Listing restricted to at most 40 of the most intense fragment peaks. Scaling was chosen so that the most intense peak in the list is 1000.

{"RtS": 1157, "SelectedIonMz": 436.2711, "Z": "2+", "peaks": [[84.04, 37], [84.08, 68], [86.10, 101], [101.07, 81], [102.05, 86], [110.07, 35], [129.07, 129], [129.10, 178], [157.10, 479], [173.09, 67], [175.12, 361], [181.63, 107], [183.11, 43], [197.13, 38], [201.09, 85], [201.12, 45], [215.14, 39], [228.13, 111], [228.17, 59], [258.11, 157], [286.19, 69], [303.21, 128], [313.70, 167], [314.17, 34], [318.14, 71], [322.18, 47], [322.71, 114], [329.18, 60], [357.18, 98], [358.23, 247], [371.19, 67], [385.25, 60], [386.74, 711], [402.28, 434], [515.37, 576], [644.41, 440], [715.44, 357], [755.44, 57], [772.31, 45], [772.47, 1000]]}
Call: VGAEIVKR
Posterior probability: 0.99
PTMs: none | Calculated monoisotopic mass: 870.5287 Da | Precursor error: -1.2 ppm | Bond coverage: 7 of 7 | Measured neutral mass: 870.528 Da
Peaks accounted for: immonium E-H2O = 84.04, immonium K-NH3 = 84.08, immonium L/I = 86.10, int(GA-CO) = 101.07, immonium E = 102.05, int(GA) = 129.07, a2 = 129.10, b2 = 157.10, int(AE-CO) = 173.09, y1 = 175.12, int(AE) = 201.09, b3 = 228.13, int(VK) = 228.17, int(GAE) = 258.11, y2-NH3 = 286.19, y2 = 303.21, y5-H2O^2 = 313.70, int(AEI) = 314.17, y5^2 = 322.71, a4 = 329.18, b4 = 357.18, y6^2 = 358.23, int(GAEI) = 371.19, y3-NH3 = 385.25, y7^2 = 386.74, y3 = 402.28, y4 = 515.37, y5 = 644.41, y6 = 715.44, y7-NH3 = 755.44, y7 = 772.47

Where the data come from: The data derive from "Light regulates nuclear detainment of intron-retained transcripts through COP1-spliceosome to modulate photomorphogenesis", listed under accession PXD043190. Species of origin: Arabidopsis thaliana. Sample conditions: genotype: DCS1 overexpression (YFP tag); treatment: immunoprecipitation bait DCS1 (YFP tag). The sample was digested using trypsin. Instrument and fragmentation method: Orbitrap Fusion, HCD.